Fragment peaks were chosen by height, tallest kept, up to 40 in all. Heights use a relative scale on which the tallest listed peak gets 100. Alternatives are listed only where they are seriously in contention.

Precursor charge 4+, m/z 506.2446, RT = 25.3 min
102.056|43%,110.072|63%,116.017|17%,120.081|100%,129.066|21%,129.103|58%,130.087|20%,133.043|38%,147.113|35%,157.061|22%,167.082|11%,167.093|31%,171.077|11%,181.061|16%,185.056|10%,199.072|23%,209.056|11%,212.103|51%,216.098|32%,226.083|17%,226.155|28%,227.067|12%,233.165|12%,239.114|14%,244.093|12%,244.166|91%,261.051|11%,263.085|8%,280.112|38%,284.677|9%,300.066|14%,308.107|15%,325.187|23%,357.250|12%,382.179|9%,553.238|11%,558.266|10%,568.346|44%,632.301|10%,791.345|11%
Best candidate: NEC[Carbamidomethyl]FLTHKDDH[Carbamidomethyl]PNLPK
Estimated probability: 15%
Runners-up: NEC[Carbamidomethyl]FLTH[Carbamidomethyl]KDDHPNLPK (15%); NEC[Carbamidomethyl]FLTHK[Carbamidomethyl]DDHPNLPK (5%)
Same sequence; the site is what is uncertain.
Matched peaks (best match):
147.113: y1
244.166: y2
357.250: y3
568.346: y5
284.677: y5^2
244.093: b2
129.103: y1-18
130.087: y1-17
226.155: y2-18
226.083: b2-18
227.067: b2-17
216.098: a2
212.103: int. PN
239.114: int. TH
280.112: int. C[Carbamidomethyl]F-28
308.107: int. C[Carbamidomethyl]F
325.187: int. PNL
553.238: int. KDDH[Carbamidomethyl]
102.056: immonium E
110.072: immonium H
120.081: immonium F
133.043: immonium C(cam)

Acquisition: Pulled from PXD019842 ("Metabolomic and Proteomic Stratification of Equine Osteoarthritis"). Species sampled: Equus caballus. Recorded for this sample: material: synovial fluid; extract: native (no depletion). Digestion of the proteins employed trypsin. The mass spectrometer was Q Exactive.